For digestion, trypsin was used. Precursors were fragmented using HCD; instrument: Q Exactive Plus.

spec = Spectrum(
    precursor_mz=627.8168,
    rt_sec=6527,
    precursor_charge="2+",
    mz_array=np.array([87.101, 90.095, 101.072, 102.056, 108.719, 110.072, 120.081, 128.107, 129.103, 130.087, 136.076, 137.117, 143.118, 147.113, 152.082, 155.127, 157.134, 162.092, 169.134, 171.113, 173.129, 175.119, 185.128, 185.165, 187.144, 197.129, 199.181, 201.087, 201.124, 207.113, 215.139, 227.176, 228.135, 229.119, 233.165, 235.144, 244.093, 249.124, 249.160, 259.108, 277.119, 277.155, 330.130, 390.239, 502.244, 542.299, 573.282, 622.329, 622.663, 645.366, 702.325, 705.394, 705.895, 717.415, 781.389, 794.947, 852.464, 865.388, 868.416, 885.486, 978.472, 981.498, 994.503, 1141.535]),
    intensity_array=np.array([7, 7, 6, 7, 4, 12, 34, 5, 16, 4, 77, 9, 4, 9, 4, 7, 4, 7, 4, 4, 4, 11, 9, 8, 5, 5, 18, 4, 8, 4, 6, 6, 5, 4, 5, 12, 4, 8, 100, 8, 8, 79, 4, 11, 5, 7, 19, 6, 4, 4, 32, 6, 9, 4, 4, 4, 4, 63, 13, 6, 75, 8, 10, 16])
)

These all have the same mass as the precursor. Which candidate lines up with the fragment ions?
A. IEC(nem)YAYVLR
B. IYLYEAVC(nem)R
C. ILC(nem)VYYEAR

B, which is IYLYEAVC(nem)R.

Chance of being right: 99%
Peaks accounted for: 175.12: y1, 502.24: y3, 573.28: y4, 702.33: y5, 865.39: y6, 978.47: y7, 1141.54: y8, 277.16: b2, 390.24: b3, 249.16: a2, 143.12: int AV-CO, 171.11: int AV, 201.09: int EA, 102.06: imm. E, 136.08: imm. Y